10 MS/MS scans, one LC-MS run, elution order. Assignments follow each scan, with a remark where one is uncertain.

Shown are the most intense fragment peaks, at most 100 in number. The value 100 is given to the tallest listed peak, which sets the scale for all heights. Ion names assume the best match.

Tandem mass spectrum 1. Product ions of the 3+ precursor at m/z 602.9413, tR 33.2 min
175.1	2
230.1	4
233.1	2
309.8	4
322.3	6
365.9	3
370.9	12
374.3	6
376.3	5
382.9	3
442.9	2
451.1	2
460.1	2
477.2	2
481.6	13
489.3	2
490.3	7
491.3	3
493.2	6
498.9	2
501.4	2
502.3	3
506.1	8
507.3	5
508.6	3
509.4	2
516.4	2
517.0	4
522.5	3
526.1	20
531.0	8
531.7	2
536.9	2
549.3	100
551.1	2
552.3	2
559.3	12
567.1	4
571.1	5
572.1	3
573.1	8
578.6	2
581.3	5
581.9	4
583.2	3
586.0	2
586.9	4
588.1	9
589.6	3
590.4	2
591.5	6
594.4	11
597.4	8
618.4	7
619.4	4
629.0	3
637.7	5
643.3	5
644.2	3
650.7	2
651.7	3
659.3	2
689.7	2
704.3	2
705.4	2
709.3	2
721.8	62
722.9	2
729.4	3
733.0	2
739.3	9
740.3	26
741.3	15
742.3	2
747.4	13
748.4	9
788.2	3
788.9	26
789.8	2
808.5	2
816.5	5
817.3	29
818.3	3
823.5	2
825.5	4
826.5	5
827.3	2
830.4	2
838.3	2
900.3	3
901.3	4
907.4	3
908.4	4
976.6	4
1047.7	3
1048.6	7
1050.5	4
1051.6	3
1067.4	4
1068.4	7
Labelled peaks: y(1) (175.1), y(4) (506.1), y(5) (643.3), y(6) (740.3), y(6)^2 (370.9), y(7) (900.3), b(2) (490.3), b(3) (618.4), b(4) (747.4), b(5) (907.4), b(6) (1067.4), b(11)^2 (817.3), b(4)-18 (729.4), y(5) M+1 (644.2), y(6) M+1 (741.3)
Best candidate: [+229.1629]-LFQEC[+57.0215]C[+57.0215]PHS[+27.9949]TDR, tentative; alternatively [+229.1629]-LFQEC[+57.0215]C[+57.0215]PHST[+27.9949]DR, speculative
Positional isomers that this scan does not fully resolve.

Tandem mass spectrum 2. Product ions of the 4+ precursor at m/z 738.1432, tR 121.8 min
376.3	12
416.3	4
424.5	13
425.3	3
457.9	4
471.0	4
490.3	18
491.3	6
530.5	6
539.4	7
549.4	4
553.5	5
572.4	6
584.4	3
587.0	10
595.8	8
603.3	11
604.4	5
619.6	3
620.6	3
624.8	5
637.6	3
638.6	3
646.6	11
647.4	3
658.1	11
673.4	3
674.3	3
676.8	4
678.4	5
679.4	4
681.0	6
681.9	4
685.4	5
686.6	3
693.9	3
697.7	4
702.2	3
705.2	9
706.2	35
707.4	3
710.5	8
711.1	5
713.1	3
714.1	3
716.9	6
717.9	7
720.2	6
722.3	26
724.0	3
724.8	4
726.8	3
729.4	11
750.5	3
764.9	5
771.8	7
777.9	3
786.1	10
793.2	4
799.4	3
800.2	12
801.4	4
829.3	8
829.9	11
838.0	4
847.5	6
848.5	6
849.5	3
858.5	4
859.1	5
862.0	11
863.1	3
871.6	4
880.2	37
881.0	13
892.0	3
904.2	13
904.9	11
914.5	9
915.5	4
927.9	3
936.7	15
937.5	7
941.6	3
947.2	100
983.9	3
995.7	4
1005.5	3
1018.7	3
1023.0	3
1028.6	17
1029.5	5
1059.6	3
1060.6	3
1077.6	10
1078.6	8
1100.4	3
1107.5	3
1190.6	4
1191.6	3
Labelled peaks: y(11)^2 (658.1), y(12)^2 (722.3), y(13)^2 (786.1), y(14)^2 (829.9), y(15)^2 (880.2), y(16)^2 (936.7), b(3) (572.4), b(4) (685.4), b(5) (799.4), b(6) (914.5), b(7) (1077.6), b(8) (1190.6), b(9)^2 (646.6), y(15)^3 or b(8)-18^2 (587.0), b(6) M+1 (915.5), b(7) M+1 (1078.6), b(8) M+1 (1191.6)
Best candidate: [+229.1629]-QTILNDYITSQQM[+15.9949]QVNLRPDVAR via the M+1 peak, good
Modifications: a TMT 6/10/11-plex tag on the N-terminus and oxidation on M13 | Bonds covered: 10 of 22 | Order not fixed by the main ion series: Q1-I3, M13-R23

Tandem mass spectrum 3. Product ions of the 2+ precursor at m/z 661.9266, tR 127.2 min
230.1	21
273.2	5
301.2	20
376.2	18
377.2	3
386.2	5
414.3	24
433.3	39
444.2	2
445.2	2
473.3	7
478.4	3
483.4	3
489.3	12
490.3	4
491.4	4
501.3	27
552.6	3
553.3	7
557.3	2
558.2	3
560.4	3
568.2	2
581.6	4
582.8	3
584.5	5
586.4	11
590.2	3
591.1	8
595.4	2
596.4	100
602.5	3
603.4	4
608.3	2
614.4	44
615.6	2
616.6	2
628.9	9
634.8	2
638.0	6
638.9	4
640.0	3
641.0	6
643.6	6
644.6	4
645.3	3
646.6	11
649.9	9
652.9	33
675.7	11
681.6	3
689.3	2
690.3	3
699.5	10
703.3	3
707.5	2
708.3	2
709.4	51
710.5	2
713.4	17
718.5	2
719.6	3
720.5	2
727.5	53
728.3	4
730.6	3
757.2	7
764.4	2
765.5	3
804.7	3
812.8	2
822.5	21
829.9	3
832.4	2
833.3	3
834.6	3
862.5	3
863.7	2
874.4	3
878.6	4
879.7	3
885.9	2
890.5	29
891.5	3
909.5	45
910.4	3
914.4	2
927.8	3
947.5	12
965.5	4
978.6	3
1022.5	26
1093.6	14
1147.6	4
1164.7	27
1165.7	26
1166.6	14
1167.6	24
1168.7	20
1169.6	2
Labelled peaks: y(1) (376.2), y(2) (433.3), y(3) (596.4), y(4) (709.4), y(5) (822.5), y(6) (909.5), y(7) (1022.5), b(1) (301.2), b(2) (414.3), b(3) (501.3), b(4) (614.4), b(5) (727.5), b(6) (890.5), b(7) (947.5), b(3)-18 (483.4), a(1) (273.2), a(2) (386.2), a(3) (473.3), a(4) (586.4), a(5) (699.5), prec-18^2 (652.9), y(1) M+1 (377.2), b(4) M+1 (615.6), y(4) M+1 (710.5), b(5) M+1 (728.3), y(6) M+1 (910.4)
Best candidate: [+229.1629]-ALSLIYGK[+229.1629], firm
Modifications: a TMT 6/10/11-plex tag on the N-terminus and a TMT 6/10/11-plex tag on K8 | Bonds covered: 7 of 7 | Termini: one end was not made by the enzyme | Order not fixed by the main ion series: none

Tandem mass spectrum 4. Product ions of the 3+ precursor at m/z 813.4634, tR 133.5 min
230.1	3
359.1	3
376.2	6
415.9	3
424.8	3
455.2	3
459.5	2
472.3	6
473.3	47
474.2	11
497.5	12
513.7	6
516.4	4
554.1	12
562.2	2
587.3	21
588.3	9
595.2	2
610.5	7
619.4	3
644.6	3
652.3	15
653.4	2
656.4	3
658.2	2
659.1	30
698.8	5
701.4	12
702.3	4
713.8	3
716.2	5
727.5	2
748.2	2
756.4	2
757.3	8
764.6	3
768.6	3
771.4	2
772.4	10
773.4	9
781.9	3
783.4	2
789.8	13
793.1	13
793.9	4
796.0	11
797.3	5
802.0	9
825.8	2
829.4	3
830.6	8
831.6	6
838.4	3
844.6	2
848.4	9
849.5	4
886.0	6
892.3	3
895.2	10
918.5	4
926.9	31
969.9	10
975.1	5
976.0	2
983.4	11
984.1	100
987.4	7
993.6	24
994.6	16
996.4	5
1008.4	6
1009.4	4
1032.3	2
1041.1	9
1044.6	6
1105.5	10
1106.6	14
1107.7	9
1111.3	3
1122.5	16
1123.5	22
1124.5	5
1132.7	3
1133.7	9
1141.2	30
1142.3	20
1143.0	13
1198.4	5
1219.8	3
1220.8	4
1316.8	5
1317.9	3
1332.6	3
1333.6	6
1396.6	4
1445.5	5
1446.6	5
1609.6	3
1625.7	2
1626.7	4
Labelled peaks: y(1) (376.2), y(2) (473.3), y(3) (830.6), y(4) (993.6), y(4)^2 (497.5), y(5) (1106.6), y(5)^2 (554.1), y(6) (1219.8), y(7) (1316.8), y(7)^2 (659.1), y(8)^2 (716.2), y(11)^2 (926.9), y(12)^2 (984.1), y(13)^2 (1041.1), b(2) (472.3), b(3) (587.3), b(4) (701.4), b(5) (848.4), b(6) (1008.4), b(7) (1122.5), b(9) (1332.6), b(12)^2 (983.4), y(9)^2 or b(11)-18^2 (796.0), y(2) M+1 (474.2), b(3) M+1 (588.3), b(4) M+1 (702.3), b(5) M+1 (849.5), y(4) M+1 (994.6), b(6) M+1 (1009.4), y(5) M+1 (1107.7), y(7) M+1 (1317.9)
Best candidate: [+229.1629]-ELDNFC[+57.0215]NPIIYK[+229.1629]PK[+229.1629], firm
Modifications: a TMT 6/10/11-plex tag on the N-terminus, carbamidomethylation on C6, a TMT 6/10/11-plex tag on K12 and a TMT 6/10/11-plex tag on K14 | Bonds covered: 13 of 13 | Order not fixed by the main ion series: none

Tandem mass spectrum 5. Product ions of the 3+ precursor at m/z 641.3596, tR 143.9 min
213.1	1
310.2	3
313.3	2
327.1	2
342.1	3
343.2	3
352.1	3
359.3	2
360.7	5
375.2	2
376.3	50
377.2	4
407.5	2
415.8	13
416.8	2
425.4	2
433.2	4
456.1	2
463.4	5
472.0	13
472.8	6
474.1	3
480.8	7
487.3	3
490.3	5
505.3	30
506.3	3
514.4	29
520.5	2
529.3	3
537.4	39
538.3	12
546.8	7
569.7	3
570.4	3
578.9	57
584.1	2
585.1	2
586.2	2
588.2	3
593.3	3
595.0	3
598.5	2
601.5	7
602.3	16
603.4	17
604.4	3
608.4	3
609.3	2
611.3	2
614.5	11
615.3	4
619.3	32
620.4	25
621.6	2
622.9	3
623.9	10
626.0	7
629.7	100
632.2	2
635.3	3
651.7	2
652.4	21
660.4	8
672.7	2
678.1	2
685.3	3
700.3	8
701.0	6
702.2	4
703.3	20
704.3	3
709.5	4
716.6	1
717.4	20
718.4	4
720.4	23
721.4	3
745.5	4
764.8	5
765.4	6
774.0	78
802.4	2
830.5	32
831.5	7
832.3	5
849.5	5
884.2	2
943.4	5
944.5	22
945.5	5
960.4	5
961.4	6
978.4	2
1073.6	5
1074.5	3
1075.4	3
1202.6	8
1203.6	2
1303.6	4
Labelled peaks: y(1) (376.3), y(2) (505.3), y(3) (619.3), y(4) (720.4), y(5) (849.5), y(6) (978.4), y(7)^2 (546.8), b(1) (343.2), b(2) (490.3), b(5) (717.4), b(6) (830.5), b(6)^2 (415.8), b(7) (944.5), b(8) (1073.6), b(8)^2 (537.4), b(9) (1202.6), b(10) (1303.6), b(10)^2 (652.4), b(12)^2 (774.0), y(2)-18 (487.3), y(4)-17 (703.3), y(6)-18 (960.4), b(3) or y(8)^2 (603.4), b(11)-18^2 or b(5)-17 (700.3), y(1) M+1 (377.2), y(2) M+1 (506.3), y(4)-17 M+1 (704.3), b(5) M+1 (718.4), y(4) M+1 (721.4), b(7) M+1 (945.5), b(9) M+1 (1203.6)
Best candidate: [+229.1629]-LFIGGLNT[+27.9949]ETNEK[+229.1629], good
Modifications: a TMT 6/10/11-plex tag on the N-terminus, formylation on T8 and a TMT 6/10/11-plex tag on K13 | Bonds covered: 10 of 12 | Order not fixed by the main ion series: I3-G5

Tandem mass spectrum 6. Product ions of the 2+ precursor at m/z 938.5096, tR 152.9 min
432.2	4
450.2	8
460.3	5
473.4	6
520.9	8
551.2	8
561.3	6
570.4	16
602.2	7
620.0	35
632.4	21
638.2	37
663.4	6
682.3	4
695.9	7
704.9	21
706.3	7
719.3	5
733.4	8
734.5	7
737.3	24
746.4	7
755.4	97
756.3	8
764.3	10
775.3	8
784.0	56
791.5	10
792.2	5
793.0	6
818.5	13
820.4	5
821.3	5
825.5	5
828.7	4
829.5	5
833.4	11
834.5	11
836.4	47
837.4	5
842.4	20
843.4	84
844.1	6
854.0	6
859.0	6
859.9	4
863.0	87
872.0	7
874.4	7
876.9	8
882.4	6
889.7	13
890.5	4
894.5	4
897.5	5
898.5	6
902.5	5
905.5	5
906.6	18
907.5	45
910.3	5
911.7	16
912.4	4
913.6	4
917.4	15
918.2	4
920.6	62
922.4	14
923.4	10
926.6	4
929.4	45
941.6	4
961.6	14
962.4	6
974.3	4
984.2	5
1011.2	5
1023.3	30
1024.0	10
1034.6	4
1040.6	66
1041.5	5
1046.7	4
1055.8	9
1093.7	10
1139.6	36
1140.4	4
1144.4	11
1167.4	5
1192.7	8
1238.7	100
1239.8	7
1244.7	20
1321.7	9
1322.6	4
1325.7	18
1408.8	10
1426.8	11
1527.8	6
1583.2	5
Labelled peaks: y(5) (450.2), y(6) (551.2), y(7) (638.2), y(8) (737.3), y(9) (836.4), y(11) (1034.6), y(13) (1244.7), b(2) (460.3), b(3) (561.3), b(4) (632.4), b(6) (842.4), b(7) (941.6), b(8) (1040.6), b(9) (1139.6), b(10) (1238.7), b(11) (1325.7), b(12) (1426.8), y(8)-18 (719.3), y(10)-18 (917.4), b(12)-18 (1408.8), a(7) (913.6), prec-18^2 (929.4), y(9) M+1 (837.4), b(8) M+1 (1041.5), b(9) M+1 (1140.4), b(10) M+1 (1239.8)
Best candidate: [+229.1629]-TETAPLVVVVSTTGTGD, firm
Modifications: a TMT 6/10/11-plex tag on the N-terminus | Bonds covered: 10 of 16 | Termini: one end was not made by the enzyme | Order not fixed by the main ion series: T1-E2, P5-L6, T13-D17

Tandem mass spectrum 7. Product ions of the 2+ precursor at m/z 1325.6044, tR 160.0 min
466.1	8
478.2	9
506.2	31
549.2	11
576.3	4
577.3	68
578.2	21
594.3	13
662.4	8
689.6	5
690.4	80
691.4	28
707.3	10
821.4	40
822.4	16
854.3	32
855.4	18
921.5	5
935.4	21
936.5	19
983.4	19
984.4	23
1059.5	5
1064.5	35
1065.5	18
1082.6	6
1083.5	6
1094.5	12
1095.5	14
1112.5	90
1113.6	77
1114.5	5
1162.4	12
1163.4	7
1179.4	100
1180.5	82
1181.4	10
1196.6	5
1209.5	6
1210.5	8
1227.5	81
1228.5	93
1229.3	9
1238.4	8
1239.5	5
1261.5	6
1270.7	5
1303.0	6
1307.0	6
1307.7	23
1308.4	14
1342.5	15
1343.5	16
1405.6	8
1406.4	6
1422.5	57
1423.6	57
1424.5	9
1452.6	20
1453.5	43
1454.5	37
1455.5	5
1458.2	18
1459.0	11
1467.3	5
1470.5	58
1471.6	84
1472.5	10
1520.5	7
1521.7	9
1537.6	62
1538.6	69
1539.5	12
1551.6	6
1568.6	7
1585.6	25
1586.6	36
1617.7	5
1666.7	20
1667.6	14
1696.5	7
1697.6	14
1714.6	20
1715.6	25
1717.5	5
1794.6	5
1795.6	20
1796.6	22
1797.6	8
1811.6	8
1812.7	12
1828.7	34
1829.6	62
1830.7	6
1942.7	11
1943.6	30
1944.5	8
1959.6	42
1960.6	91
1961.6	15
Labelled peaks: y(3) (466.1), y(4) (594.3), y(5) (707.3), y(6) (854.3), y(7) (983.4), y(8) (1112.5), y(9) (1227.5), y(10) (1342.5), y(11) (1470.5), y(12) (1585.6), y(13) (1714.6), y(14) (1828.7), y(15) (1959.6), b(2) (506.2), b(3) (577.3), b(4) (690.4), b(5) (821.4), b(6) (935.4), b(7) (1064.5), b(8) (1179.4), b(9) (1307.7), b(10) (1422.5), b(11) (1537.6), b(12) (1666.7), b(13) (1795.6), b(14) (1942.7), y(4)-18 (576.3), y(8)-18 (1094.5), y(8)-17 (1095.5), y(9)-18 (1209.5), y(9)-17 (1210.5), y(11)-18 (1452.6), y(11)-17 (1453.5), y(12)-17 (1568.6), y(13)-17 (1697.6), y(14)-17 (1811.6), b(8)-17 (1162.4), b(10)-17 (1405.6), b(11)-17 (1520.5), a(2) (478.2), a(3) (549.2), a(4) (662.4), b(3) M+1 (578.2), b(4) M+1 (691.4), b(5) M+1 (822.4), y(6) M+1 (855.4), b(7) M+1 (1065.5), y(8) M+1 (1113.6), b(8)-17 M+1 (1163.4), b(8) M+1 (1180.5), y(10) M+1 (1343.5), b(10)-17 M+1 (1406.4), b(10) M+1 (1423.6), y(11)-17 M+1 (1454.5), b(11)-17 M+1 (1521.7), b(11) M+1 (1538.6), b(12) M+1 (1667.6), y(13) M+1 (1715.6), b(13) M+1 (1796.6)
Best candidate: [+229.1629]-EFAIMNEDQDDEEFLQQYR via the M+1 peak, fair; alternatively [+229.1629]-EFAIMN[+0.9840]EDQDDEEFLQQYR, speculative
Either deamidation, or the instrument picked a heavier isotope.

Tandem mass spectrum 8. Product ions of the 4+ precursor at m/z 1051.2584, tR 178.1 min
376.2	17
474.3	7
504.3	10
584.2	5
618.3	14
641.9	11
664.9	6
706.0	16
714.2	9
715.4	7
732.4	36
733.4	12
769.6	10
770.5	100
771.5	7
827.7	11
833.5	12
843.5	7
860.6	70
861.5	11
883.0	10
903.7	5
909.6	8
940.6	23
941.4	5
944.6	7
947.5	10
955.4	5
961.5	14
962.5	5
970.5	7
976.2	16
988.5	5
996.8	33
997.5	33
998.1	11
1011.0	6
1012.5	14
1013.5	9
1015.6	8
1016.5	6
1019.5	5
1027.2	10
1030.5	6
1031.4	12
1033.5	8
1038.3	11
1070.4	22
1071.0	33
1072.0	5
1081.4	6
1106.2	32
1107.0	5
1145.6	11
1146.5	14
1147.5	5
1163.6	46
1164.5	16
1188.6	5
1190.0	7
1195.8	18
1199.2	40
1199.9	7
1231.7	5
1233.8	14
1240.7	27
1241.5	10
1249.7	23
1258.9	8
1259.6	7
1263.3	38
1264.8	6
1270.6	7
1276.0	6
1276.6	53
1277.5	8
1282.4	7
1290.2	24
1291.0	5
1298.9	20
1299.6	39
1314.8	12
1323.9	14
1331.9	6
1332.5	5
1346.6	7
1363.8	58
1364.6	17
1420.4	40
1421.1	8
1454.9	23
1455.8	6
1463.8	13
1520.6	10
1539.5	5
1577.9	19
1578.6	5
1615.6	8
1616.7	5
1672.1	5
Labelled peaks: y(1) (376.2), y(2) (504.3), y(3) (618.3), y(4) (732.4), y(5) (860.6), y(6) (961.5), y(8) (1163.6), y(9) (1276.6), y(14)^2 (903.7), y(16)^2 (996.8), b(2) (474.3), b(8)^2 (584.2), b(9)^2 (641.9), b(10)^2 (706.0), b(11) (1539.5), b(11)^2 (770.5), b(13)^2 (883.0), b(14)^2 (940.6), b(16)^2 (1070.4), b(17)^2 (1106.2), b(19)^2 (1199.2), b(20)^2 (1249.7), b(21)^2 (1298.9), b(23)^2 (1420.4), b(24)^2 (1463.8), b(25)^2 (1520.6), b(26)^2 (1577.9), y(4)-17 (715.4), y(5)-17 (843.5), y(6)-17 (944.6), y(7)-18 (1030.5), y(7)-17 (1031.4), y(8)-18 (1145.6), y(8)-17 (1146.5), y(9)-17 (1259.6), y(10)-17 (1346.6), b(20)-18^2 (1240.7), b(21)-18^2 (1290.2), b(24)-18^2 (1454.9), y(10) or b(22)^2 (1363.8), y(4) M+1 (733.4), y(5) M+1 (861.5), y(6) M+1 (962.5), y(8)-17 M+1 (1147.5), y(8) M+1 (1164.5), y(9) M+1 (1277.5)
Best candidate: [+229.1629]-EN[+0.9840]GIHEEQDQEPQDLFADATVELSLDSTQNNQK[+229.1629], good
Modifications: a TMT 6/10/11-plex tag on the N-terminus, deamidation on N2 and a TMT 6/10/11-plex tag on K33 | Bonds covered: 22 of 32 | Order not fixed by the main ion series: E1-N2, G3-Q8, P12-Q13, L15-F16, D18-A19, E22-L23

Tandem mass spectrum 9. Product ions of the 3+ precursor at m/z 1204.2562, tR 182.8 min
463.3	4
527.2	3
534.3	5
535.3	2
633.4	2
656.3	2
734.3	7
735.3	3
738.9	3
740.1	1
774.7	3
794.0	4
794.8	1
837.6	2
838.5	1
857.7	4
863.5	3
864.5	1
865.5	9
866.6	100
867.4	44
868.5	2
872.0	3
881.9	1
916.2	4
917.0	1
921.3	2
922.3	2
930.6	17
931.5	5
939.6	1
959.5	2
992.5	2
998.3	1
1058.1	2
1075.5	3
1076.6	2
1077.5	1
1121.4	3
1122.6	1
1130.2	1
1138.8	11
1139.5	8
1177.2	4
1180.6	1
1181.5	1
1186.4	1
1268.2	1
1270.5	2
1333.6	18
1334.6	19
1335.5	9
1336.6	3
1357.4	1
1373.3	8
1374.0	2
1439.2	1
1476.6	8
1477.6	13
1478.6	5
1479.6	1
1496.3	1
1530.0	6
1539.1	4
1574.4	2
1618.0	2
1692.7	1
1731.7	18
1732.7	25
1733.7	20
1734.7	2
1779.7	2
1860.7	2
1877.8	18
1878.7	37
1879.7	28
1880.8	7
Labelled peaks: y(2) (463.3), y(3) (534.3), y(6) (863.5), y(8) (1121.4), y(11) (1476.6), y(11)^2 (738.9), y(14) (1731.7), y(14)^2 (866.6), y(15)^2 (916.2), y(16)^2 (959.5), y(20)^2 (1138.8), b(5) (865.5), b(7) (1075.5), b(9) (1333.6), b(15) (1877.8), b(15)-18^2 (930.6), b(18)-18^2 (1058.1), y(3) M+1 (535.3), y(6) M+1 (864.5), b(7) M+1 (1076.6), y(8) M+1 (1122.6)
Best candidate: [+229.1629]-ELFDMPLEEPSSSSVPSAPEEEEETVASK[+229.1629] via the M+2 peak, firm
Modifications: a TMT 6/10/11-plex tag on the N-terminus and a TMT 6/10/11-plex tag on K29 | Bonds covered: 11 of 28 | Order not fixed by the main ion series: E1-M5, P6-L7, P10-S13, P16-A18, P19-E21, E24-V26, S28-K29

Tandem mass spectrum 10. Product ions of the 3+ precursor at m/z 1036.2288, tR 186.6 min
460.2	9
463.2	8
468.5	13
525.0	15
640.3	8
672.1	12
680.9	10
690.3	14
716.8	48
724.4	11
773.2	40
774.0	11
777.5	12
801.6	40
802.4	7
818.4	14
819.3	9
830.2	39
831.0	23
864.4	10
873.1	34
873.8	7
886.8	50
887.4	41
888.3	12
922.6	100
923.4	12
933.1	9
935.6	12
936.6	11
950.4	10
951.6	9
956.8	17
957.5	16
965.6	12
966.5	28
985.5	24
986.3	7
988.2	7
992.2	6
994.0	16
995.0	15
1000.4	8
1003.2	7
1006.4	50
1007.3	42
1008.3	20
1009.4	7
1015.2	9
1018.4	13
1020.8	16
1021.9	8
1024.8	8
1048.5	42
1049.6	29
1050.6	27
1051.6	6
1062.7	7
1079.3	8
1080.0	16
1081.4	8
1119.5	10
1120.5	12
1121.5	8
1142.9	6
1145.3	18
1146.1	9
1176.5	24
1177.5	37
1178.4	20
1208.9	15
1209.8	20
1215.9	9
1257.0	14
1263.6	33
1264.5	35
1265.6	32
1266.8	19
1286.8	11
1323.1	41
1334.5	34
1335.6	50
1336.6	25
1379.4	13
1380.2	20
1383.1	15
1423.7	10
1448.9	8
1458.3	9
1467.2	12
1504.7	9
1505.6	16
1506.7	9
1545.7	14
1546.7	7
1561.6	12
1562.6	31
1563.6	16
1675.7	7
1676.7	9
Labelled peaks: y(4) (463.2), y(6) (690.3), y(7) (818.4), y(9) (1006.4), y(10) (1119.5), y(11) (1176.5), y(12) (1263.6), y(13) (1334.5), y(14)^2 (724.4), y(15) (1504.7), y(16) (1561.6), y(18)^2 (873.1), b(4) (640.3), b(5) (777.5), b(6) (864.4), b(7) (935.6), b(8) (1048.5), b(8)^2 (525.0), b(11)^2 (680.9), b(12)^2 (716.8), b(13)^2 (773.2), b(14)^2 (801.6), b(15)^2 (830.2), b(16)^2 (886.8), b(18)^2 (965.6), b(19)^2 (994.0), b(21)^2 (1079.3), b(23)^2 (1208.9), b(26)^2 (1379.4), y(9)-18 (988.2), y(7) M+1 (819.3), b(8) M+1 (1049.6)
Best candidate: [+229.1629]-LPLSHSALPSQALGGIASGLGMQNLNSSR via the M+1 peak, fair; alternatively [+229.1629]-LPLSHSALPSQALGGIASGLGMQ[+0.9840]NLNSSR, speculative
Either deamidation, or the instrument picked a heavier isotope.

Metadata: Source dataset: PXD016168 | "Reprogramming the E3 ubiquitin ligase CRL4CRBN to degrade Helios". Material from Homo sapiens was analysed. Recorded for this sample: run type: fraction series; strain: Jurkat; material: cells; health: T-cell acute lymphoblastic leukemia cell line; time: 4 hours; tmt channels: vehicle (DMSO) x3, ALV1 1 µM, ALV2 1 µM; fraction: 6. Protease for the digest: trypsin. Instrument: Orbitrap Fusion Lumos, CID. Fragments were measured at unit resolution, so match them within 0.5 m/z.